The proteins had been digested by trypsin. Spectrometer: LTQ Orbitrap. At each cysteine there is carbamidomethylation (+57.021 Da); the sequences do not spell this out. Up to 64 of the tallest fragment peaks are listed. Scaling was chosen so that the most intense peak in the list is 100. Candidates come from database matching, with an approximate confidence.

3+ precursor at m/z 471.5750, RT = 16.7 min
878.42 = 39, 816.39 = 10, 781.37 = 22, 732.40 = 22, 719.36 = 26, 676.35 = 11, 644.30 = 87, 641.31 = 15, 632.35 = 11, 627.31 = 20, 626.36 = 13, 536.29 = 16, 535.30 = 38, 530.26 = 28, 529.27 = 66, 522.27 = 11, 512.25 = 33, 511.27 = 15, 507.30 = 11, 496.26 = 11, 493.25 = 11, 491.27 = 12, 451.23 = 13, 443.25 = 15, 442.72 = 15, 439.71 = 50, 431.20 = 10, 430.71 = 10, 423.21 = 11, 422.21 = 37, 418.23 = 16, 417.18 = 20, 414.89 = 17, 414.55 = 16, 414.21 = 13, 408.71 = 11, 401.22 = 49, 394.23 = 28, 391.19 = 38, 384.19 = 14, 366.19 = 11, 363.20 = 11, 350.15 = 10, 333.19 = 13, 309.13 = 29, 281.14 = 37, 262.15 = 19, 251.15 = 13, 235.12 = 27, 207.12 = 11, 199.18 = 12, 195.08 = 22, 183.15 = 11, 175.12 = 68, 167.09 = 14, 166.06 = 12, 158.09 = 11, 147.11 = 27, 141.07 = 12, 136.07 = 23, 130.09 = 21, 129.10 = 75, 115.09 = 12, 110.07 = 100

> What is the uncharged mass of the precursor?
The neutral mass is 1411.703 Da, from (m/z − 1.00728) × 3.

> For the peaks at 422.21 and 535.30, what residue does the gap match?
The difference is 113.09, which corresponds to leucine or isoleucine (L/I), residue mass 113.08.

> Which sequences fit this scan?
GGGHILPHDQPER, 0.99

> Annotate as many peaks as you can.
- 110.07: immonium H
- 644.30: y5+
- 175.12: y1+
- 529.27: y4+
- 439.71: y7++
- 401.22: y3+
- 878.42: y7+
- 535.30: b6+
- 391.19: y6++
- 281.14: a4+
- 422.21: b5+
- 512.25: y4-NH3+
- 309.13: b4+
- 235.12: internal-PH
- 781.37: y6+
- 414.55: y10+++
- 641.31: y11-NH3++
- 442.72: b9++
- 384.19: y3-NH3+
- 251.15: internal-HI
- 207.12: internal-PH-CO
- 158.09: y1-NH3+
- 496.26: y8++
- 632.35: b7+
- 431.20: y7-NH3++
- 350.15: internal-PHD
- 430.71: y7-H2O++